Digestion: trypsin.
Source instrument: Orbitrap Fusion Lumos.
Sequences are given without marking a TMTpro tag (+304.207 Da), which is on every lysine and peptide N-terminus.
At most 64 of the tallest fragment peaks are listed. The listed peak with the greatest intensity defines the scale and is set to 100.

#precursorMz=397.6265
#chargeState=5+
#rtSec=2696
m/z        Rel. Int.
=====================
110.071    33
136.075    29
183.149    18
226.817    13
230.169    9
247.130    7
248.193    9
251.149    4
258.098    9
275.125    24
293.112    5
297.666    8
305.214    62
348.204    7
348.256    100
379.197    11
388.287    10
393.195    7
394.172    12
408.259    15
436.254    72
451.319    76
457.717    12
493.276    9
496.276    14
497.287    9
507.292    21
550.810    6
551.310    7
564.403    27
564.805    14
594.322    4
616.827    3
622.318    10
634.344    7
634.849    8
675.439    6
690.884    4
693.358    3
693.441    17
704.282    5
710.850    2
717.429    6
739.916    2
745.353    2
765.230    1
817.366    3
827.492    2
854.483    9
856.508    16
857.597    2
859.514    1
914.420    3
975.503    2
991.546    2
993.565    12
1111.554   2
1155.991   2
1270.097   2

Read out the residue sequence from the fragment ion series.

In neutral form, the 5+ precursor at m/z 397.6265 has a mass of 1983.096 Da.

Reading the y ions from the C-terminus, with water plus a proton (19.018) as the start:
y1 451.319: +432.301 = K(+304.21)
y2 564.403: +113.084 = L/I
y3 693.441: +129.038 = E
y4 856.508: +163.067 = Y
y5 993.565: +137.057 = H
Last y ion to whole peptide (MH+): 990.54 = a stretch of undetermined residues

b ladder (N-terminus first), start = proton (1.007):
b1 436.254: +435.247 = M with the terminal +304.21
b2 507.292: +71.038 = A
b4 717.429: +210.137 = possibly L/I + P
b5 854.483: +137.054 = H
b6 991.546: +137.063 = H

What the steps support is MA(210.137 Da)HHHYELK; they leave the rest open. Each L may be isoleucine.

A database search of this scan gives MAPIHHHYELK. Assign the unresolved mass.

210.137: PI, 210.137 by calculation
Calculated mass 1983.101 Da; observed 1983.096 Da.

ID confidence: 99%
Peak labels: y1 (451.319); y2 (564.403); y3 (693.441); y4 (856.508); y5 (993.565); y5²⁺ (497.287); y7²⁺ (634.344); y8²⁺ (690.884); y9³⁺ (493.276); b1 (436.254); b2 (507.292); b4 (717.429); b5 (854.483); b6 (991.546); b6²⁺ (496.276); b7²⁺ (564.805); b9²⁺ (710.850); y3-H2O (675.439); a1 (408.259); internal HH-CO (247.130); internal IH (251.149); internal HH (275.125); internal YE (293.112); internal PIH (348.204); internal PIHHH (622.318); H immonium (110.071); Y immonium (136.075); whole tag (305.214); y7²⁺ isotope (634.849)